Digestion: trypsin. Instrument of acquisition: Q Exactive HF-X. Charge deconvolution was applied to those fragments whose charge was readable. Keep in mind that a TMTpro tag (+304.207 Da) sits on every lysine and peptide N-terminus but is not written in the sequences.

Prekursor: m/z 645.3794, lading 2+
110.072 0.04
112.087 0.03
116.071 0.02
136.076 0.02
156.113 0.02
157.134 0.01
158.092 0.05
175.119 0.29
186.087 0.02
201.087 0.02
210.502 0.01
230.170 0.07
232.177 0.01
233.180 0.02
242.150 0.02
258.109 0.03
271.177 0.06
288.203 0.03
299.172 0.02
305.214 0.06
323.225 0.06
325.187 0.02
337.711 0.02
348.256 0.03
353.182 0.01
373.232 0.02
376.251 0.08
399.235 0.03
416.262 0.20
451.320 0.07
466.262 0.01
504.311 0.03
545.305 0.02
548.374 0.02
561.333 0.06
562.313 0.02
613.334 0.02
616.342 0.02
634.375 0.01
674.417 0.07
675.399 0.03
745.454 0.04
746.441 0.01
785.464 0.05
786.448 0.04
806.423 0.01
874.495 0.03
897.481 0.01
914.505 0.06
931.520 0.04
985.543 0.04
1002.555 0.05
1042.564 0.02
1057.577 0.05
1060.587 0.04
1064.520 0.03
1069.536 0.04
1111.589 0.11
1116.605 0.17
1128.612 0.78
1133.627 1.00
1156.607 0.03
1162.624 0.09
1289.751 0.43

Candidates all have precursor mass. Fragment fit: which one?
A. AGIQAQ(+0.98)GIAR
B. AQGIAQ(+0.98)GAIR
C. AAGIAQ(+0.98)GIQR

The peptide is AQGIAQ(+0.98)GAIR (B). How many b and y ions match? 10 for A, 15 for B and 7 for C.

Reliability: secure, 99%
Fragment assignments: imm R-NH3 112.087 | y1-NH3 158.092 | y1 175.119 | internal-GIA 242.150 | internal-AQ(+0.98)G 258.109 | y2-NH3 271.177 | y2 288.203 | internal-QGI 299.172 | cleaved tag 305.214 | a1 348.256 | b1 376.251 | y4-NH3 399.235 | y4 416.262 | b2 504.311 | y5 545.305 | b3 561.333 | y6 616.342 | b4 674.417 | b5 745.454 | y8 786.448 | b6 874.495 | y9-NH3 897.481 | y9 914.505 | b7 931.520 | b8 1002.555 | prec 1289.751